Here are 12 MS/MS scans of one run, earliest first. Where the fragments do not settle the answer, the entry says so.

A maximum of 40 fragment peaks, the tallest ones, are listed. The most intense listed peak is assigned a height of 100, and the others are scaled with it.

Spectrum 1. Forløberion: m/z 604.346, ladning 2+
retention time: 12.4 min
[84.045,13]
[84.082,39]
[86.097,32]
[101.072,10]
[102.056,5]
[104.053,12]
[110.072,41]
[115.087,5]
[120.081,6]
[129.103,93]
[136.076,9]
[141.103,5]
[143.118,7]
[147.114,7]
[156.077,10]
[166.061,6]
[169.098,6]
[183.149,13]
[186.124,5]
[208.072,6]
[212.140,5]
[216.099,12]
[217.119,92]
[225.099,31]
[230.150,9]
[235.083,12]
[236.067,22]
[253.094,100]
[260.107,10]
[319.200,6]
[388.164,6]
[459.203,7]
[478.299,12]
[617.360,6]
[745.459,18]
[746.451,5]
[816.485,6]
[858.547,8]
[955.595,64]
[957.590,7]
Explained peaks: 617.360 (y5), 745.459 (y6 +K), 858.547 (y7 +L), 955.595 (y8 +P), 478.299 (y8²⁺), 253.094 (b2 +DH), 235.083 (b2-H2O), 225.099 (a2), 84.045 (Imm-E-H2O), 84.082 (Imm-K-NH3), 86.097 (Imm-L/I), 102.056 (Imm-E), 110.072 (Imm-H)
Proposed sequence: DHPLKERVTL
Probability correct: 0.90
Alternatives: none found
Mods: none | Source protein: Rieske iron-sulfur protein (NITMOv2_4519, A0A0K2GIW0) | Protein positions: 347-356 | Protein's organism: Nitrospira moscoviensis

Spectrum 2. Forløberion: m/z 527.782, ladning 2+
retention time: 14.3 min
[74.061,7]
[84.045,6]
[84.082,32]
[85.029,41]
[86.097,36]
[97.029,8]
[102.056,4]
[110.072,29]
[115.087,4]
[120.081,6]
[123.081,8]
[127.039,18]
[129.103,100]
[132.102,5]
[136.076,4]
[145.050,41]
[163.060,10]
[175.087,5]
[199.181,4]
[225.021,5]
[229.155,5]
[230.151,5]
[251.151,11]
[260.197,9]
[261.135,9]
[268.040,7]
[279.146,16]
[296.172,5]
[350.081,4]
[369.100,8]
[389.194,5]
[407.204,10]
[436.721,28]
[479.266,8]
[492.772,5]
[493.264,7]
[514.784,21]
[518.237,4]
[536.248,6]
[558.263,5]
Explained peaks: 132.102 (y1 +L), 260.197 (y2 +K), 279.146 (b2 +[Formyl]-LH), 407.204 (b3 +Q), 536.248 (b4 +E), 261.135 (b2-H2O), 389.194 (b3-H2O), 518.237 (b4-H2O), 251.151 (a2), 74.061 (Imm-T), 84.045 (Imm-E-H2O), 84.082 (Imm-K-NH3), 86.097 (Imm-L/I), 102.056 (Imm-E), 110.072 (Imm-H)
Proposed sequence: [Formyl]-LHQETGTKL
Probability correct: 0.75
Alternatives: none found

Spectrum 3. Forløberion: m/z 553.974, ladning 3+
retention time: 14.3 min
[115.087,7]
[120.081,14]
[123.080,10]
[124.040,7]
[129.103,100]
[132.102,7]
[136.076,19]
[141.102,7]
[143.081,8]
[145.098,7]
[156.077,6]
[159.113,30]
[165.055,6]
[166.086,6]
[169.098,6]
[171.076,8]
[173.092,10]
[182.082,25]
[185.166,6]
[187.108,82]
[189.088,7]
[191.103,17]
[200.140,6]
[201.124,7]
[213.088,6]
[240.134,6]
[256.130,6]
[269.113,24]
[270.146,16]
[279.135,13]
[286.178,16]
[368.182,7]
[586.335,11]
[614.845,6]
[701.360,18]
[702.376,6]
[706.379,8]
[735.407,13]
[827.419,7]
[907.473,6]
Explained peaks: 191.103 (y2 +TA), 586.335 (b5), 701.360 (b6 +D), 735.407 (b12²⁺), 173.092 (y2-H2O), 120.081 (b2-NH3²⁺)
Proposed sequence: RVKSDDLERKLETA
Probability correct: 0.60
Alternatives: none found

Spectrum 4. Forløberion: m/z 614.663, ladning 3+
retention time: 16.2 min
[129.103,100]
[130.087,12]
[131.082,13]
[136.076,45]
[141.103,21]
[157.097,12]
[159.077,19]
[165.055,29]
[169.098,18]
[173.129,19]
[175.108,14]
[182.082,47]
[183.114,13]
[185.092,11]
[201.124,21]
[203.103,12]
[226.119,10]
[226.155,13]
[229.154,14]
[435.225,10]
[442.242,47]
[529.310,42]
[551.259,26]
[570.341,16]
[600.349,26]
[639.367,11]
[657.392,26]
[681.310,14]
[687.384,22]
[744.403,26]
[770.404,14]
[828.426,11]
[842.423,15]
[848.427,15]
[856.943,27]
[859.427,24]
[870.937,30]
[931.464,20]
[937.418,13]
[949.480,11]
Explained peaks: 229.154 (y2 +PL), 529.310 (y5 +GSR), 600.349 (y6 +A), 687.384 (y7 +S), 744.403 (y8 +G), 859.427 (y9 +N[Deamidated]), 828.426 (y18²⁺), 657.392 (b7), 169.098 (b2-H2O), 226.119 (PAG internal)
Proposed sequence: VSTKGALPAGTN[Deamidated]GSAGSRPL
Probability correct: 0.90
Alternatives: none found
Mods: deamidation on N12 | Source protein: Putative General secretion pathway protein D (NITMOv2_3369, A0A0K2GFN2) | Protein positions: 628-647 | Protein's organism: Nitrospira moscoviensis

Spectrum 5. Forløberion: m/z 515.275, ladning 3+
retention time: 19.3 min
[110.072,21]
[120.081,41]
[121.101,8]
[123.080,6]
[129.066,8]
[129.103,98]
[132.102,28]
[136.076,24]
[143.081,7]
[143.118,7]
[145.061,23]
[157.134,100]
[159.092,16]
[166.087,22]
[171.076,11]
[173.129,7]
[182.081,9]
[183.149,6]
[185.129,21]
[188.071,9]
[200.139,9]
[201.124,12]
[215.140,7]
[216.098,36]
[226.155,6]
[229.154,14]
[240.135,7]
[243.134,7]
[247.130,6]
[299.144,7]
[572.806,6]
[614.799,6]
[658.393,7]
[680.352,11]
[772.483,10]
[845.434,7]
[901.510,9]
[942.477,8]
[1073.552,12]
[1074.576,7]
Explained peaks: 132.102 (y1 +L), 247.130 (y2 +D), 658.393 (y6), 901.510 (y8 +KD), 1073.552 (y10 +GD), 572.806 (y11²⁺ +A), 680.352 (y14²⁺ +SGA), 185.129 (b2 +AL), 157.134 (a2), 216.098 (SGA internal)
Proposed sequence: ALSGAAGDKDRLAADL
Probability correct: 0.90
Alternatives: none found
Mods: none | Source protein: Putative Outer membrane protein, OmpA/MotB family (NITMOv2_0198, A0A0K2G6R5) | Protein positions: 150-165 | Protein's organism: Nitrospira moscoviensis

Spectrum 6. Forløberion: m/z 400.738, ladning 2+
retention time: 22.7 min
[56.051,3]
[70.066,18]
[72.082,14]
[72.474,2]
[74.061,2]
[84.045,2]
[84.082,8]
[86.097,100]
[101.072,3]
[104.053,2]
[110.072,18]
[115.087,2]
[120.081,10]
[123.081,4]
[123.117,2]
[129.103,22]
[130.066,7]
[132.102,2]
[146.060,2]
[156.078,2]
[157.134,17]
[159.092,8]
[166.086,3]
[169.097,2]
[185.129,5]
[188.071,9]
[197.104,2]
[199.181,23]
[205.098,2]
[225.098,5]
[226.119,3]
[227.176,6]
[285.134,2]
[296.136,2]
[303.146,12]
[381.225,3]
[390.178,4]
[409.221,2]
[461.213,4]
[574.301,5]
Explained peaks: 166.086 (y1 +F), 303.146 (y2 +H), 390.178 (y3 +S), 461.213 (y4 +A), 574.301 (y5 +I), 227.176 (b2 +LL), 285.134 (y2-H2O), 199.181 (a2), 157.134 (IA-CO internal), 185.129 (IA internal), 197.104 (SH-CO internal), 225.098 (SH internal), 296.136 (ASH internal), 409.221 (IASH internal), 86.097 (Imm-L/I), 110.072 (Imm-H), 120.081 (Imm-F)
Proposed sequence: LLIASHF
Probability correct: 0.90
Alternatives: none found
Mods: none | Source protein: Uncharacterized protein (NITMOv2_1004, A0A0K2G8Z6) | Protein positions: 523-529 | Protein's organism: Nitrospira moscoviensis

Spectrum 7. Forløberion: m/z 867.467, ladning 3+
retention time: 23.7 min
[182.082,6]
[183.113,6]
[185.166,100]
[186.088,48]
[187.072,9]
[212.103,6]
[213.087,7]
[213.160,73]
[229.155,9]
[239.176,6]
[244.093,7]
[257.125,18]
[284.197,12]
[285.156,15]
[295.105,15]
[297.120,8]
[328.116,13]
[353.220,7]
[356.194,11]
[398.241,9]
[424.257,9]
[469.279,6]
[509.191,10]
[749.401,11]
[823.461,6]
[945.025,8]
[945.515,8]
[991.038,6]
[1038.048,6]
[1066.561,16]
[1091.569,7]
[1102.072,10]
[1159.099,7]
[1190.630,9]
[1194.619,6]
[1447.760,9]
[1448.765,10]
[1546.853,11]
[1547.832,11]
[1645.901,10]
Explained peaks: 749.401 (y7), 1091.569 (y10 +RAD), 1190.630 (y11 +V), 1447.760 (y13 +EK), 1546.853 (y14 +V), 1645.901 (y15 +V), 823.461 (y15²⁺), 945.025 (y18²⁺ +GSV), 1038.048 (y20²⁺ +GE), 1066.561 (y21²⁺ +G), 1102.072 (y22²⁺ +A), 1159.099 (y23²⁺ +N), 1194.619 (y24²⁺ +A), 213.160 (b2 +IV), 284.197 (b3 +A), 398.241 (b4 +N), 469.279 (b5 +A), 185.166 (a2), 186.088 (AN internal), 187.072 (GE internal), 244.093 (GGE internal), 257.125 (ANA internal), 285.156 (VAN internal), 356.194 (VANA internal), 1448.765 (y13 isotope)
Proposed sequence: IVANAGGEGSVVVEKVRADKNVNAGF
Probability correct: 0.90
Alternatives: none found
Mods: none | Source protein: Chaperonin GroEL (groEL, A0A0K2G9S5) | Protein positions: 452-477 | Protein's organism: Nitrospira moscoviensis

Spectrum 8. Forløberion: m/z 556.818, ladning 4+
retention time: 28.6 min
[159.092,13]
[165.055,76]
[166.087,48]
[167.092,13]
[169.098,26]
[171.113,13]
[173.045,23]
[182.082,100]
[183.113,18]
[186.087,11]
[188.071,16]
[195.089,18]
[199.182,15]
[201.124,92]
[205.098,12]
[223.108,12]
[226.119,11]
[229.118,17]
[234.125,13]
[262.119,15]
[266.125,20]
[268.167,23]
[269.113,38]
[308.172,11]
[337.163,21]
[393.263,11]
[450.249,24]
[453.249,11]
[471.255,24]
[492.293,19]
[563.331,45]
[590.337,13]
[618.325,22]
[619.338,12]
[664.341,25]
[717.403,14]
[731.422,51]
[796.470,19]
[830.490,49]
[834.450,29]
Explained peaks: 182.082 (y1 +Y), 269.113 (y2 +S), 492.293 (b5), 563.331 (b6 +A), 731.422 (b8 +PA), 830.490 (b9 +V), 199.182 (a2), 266.125 (GHA internal), 268.167 (PAV internal), 308.172 (LGH internal), 337.163 (GHAA internal)
Proposed sequence: ILGHAAPAVISAIKKAAGQGTSY
Probability correct: 0.90
Alternatives: none found
Mods: none | Source protein: Glutamate-1-semialdehyde 2,1-aminomutase (hemL, A0A0K2GJ57) | Protein positions: 65-87 | Protein's organism: Nitrospira moscoviensis

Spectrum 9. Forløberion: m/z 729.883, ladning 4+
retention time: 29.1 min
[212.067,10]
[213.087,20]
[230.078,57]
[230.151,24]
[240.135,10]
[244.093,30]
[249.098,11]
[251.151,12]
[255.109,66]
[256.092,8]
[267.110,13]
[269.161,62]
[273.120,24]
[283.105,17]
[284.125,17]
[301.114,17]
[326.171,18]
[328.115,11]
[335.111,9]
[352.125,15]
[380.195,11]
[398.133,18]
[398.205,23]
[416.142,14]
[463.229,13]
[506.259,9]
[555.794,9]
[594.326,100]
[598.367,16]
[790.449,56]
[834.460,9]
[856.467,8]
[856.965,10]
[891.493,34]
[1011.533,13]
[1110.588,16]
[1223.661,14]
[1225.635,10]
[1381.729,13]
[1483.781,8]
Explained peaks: 269.161 (y2 +HL), 398.205 (y3 +E), 594.326 (y5 +PV), 790.449 (y7 +PV), 891.493 (y8 +T), 834.460 (y23³⁺), 230.078 (b3 +GDG), 301.114 (b4 +A), 416.142 (b5 +D), 251.151 (y2-H2O), 380.195 (y3-H2O), 240.135 (y4-H2O²⁺), 212.067 (b3-H2O), 283.105 (b4-H2O), 398.133 (b5-H2O), 273.120 (a4), 213.087 (DP internal), 230.151 (TK internal), 244.093 (DGA internal), 249.098 (EH-H2O internal), 267.110 (EH internal), 284.125 (ADP internal), 326.171 (PVE internal), 328.115 (DPD internal), 463.229 (PVEH internal)
Proposed sequence: GDGADPDAIETREVVISATKTPVPVEHL
Probability correct: 0.90
Alternatives: none found
Mods: none | Source protein: Putative Vitamin B12 transporter BtuB (NITMOv2_1830, A0A0K2GBC1) | Protein positions: 31-58 | Protein's organism: Nitrospira moscoviensis

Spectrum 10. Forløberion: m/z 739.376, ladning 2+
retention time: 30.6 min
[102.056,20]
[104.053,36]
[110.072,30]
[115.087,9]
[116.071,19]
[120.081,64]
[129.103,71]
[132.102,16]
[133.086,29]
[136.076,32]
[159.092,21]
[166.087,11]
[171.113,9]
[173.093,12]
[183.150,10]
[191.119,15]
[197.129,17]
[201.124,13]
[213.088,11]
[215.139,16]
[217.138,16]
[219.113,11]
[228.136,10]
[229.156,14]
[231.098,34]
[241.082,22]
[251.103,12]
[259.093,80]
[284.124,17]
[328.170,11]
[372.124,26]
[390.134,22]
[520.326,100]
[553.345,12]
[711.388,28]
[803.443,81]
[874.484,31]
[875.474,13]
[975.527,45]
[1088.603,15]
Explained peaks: 166.087 (y1 +F), 520.326 (y4 +VRV), 803.443 (y7 +PAD), 874.484 (y8 +A), 975.527 (y9 +T), 1088.603 (y10 +L), 259.093 (b2 +EE), 390.134 (b3 +M), 241.082 (b2-H2O), 372.124 (b3-H2O), 102.056 (a1), 231.098 (a2), 173.093 (TA internal), 197.129 (LT-H2O internal), 215.139 (LT internal), 284.124 (PAD internal), 104.053 (Imm-M), 120.081 (Imm-F)
Proposed sequence: EEMLTAPADVRVF
Probability correct: 0.99
Alternatives: none found
Mods: none | Source protein: DUF6754 domain-containing protein (NITMOv2_3300, A0A0K2GFG0) | Protein positions: 24-36 | Protein's organism: Nitrospira moscoviensis

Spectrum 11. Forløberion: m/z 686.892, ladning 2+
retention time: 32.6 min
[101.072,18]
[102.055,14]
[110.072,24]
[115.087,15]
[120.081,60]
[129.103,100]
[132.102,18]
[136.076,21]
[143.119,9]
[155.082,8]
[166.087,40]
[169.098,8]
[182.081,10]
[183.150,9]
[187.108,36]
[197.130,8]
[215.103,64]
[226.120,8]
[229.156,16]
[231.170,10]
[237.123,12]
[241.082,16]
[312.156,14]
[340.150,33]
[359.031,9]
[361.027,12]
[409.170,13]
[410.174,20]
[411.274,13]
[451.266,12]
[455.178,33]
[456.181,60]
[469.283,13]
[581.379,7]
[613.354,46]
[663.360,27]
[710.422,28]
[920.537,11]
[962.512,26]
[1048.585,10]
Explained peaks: 166.087 (y1 +F), 237.123 (y2 +A), 663.360 (y6), 962.512 (y9 +GLE), 411.274 (b3 +[Formyl]-LLR), 581.379 (b5 +GL), 710.422 (b6 +E), 469.283 (b8²⁺ +AR), 451.266 (b4-NH3), 920.537 (b8-NH3), 1048.585 (b9-NH3), 101.072 (Imm-Q), 102.055 (Imm-E), 120.081 (Imm-F)
Proposed sequence: [Formyl]-LLRGLEARQAAF
Probability correct: 0.80
Alternatives: none found

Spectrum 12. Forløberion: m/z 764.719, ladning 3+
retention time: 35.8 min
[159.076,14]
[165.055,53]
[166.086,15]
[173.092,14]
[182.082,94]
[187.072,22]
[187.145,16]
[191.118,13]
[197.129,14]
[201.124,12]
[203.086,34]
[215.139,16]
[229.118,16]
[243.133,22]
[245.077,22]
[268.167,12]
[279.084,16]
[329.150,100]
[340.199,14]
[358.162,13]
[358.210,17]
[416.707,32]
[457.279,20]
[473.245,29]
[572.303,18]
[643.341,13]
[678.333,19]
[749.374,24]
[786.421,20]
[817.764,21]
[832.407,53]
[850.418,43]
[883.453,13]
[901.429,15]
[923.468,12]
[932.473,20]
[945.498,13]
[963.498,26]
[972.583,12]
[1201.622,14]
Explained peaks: 182.082 (y1 +Y), 329.150 (y2 +F), 279.084 (b2 +MM[Oxidation]), 678.333 (b6), 749.374 (b7 +A), 850.418 (b8 +T), 963.498 (b9 +I), 932.473 (b18²⁺), 786.421 (b8-CH4SO), 832.407 (b8-H2O), 416.707 (b8-H2O²⁺), 945.498 (b9-H2O), 473.245 (b9-H2O²⁺), 923.468 (b18-H2O²⁺), 159.076 (GT internal), 173.092 (AT internal), 187.072 (AD internal), 187.145 (TI-CO internal), 197.129 (TI-H2O internal), 201.124 (LD-CO internal), 215.139 (TI internal), 229.118 (LD internal), 245.077 (DE internal), 358.162 (LDE internal), 358.210 (GTKA internal)
Proposed sequence: MM[Oxidation]KGTIATILDEADGTKAVFY isolated at M+1
Probability correct: 0.50
Alternatives: M[Oxidation]MKGTIATILDEADGTKAVFY isolated at M+1 0.40
The peaks do not settle the modification site.
Source protein: Penicillin-binding protein activator LpoB (NITMOv2_3177, A0A0K2GF46) | Protein positions: 150-170 | Protein's organism: Nitrospira moscoviensis

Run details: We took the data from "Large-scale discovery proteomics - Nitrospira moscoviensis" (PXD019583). Sample: Nitrospira moscoviensis. Sample conditions: strain: M-1; genome: NZ_CP011801.1; material: cells; medium: NOB mineral salts medium with nitrite; setting: membrane bioreactor, steady state; extract: membrane protein fraction (DDM solubilised). The peptides result from digestion with chymotrypsin. These spectra were measured on Q Exactive.